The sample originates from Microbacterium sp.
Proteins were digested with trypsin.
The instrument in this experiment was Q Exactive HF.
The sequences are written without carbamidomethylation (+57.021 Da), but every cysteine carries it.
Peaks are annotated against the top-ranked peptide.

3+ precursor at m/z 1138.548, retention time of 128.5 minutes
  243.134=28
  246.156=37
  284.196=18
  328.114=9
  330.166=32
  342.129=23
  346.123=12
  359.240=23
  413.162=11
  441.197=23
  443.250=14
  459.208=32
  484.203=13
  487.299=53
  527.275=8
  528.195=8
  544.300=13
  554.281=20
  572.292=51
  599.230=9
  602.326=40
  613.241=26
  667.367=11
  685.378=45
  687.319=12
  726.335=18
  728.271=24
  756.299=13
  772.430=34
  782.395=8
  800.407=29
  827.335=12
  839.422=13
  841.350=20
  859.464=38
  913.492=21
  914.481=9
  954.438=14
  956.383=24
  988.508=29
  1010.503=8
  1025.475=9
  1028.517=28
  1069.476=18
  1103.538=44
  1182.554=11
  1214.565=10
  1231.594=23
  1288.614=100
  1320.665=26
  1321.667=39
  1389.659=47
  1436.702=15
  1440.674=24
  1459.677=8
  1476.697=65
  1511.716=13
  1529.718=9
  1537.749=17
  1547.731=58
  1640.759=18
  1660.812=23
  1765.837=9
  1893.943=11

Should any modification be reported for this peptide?
None.

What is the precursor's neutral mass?
With 1.00728 as the proton mass, (m/z − 1.00728) × 3 = 3412.622 Da.

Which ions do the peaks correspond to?
y2 (246.156) | y3 (359.240) | y4 (487.299) | y5 (602.326) | y7 (772.430) | y8 (859.464) | y9 (988.508) | y10 (1103.538) | y11 (1231.594) | y12 (1288.614) | y13 (1389.659) | y14 (1476.697) | y15 (1547.731) | y16 (1660.812) | b2 (243.134) | b3 (330.166) | b4 (459.208) | b5 (572.292) | b6 (685.378) | b7 (800.407) | b8 (913.492) | b9 (1028.517) | b13 (1440.674) | b14 (1511.716) | b15 (1640.759) | y11-NH3 (1214.565) | y14-NH3 (1459.677) | y15-H2O (1529.718) | b4-H2O (441.197) | b5-H2O (554.281) | b6-H2O (667.367) | b7-H2O (782.395) | b9-H2O (1010.503) | a5 (544.300) | internal-ESE-H2O (328.114) | internal-DPE (342.129) | internal-ESE (346.123) | internal-SELI (443.250) | internal-PEDAA (484.203)

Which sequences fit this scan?
IESELIDLDPEDAAELLASTGQDESGLDQLAR
Assignment confidence: confident

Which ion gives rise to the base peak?
Peak at m/z 1288.614, assigned y12: the last 12 residues (GQDESGLDQLAR), charge 1+.

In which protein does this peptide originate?
Ribosome-binding ATPase YchF (ychF, A0A147ETC6, Microbacterium testaceum), residues 234 to 265; it is shared, with other genes numbering 1.

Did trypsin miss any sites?
Missed sites: 0.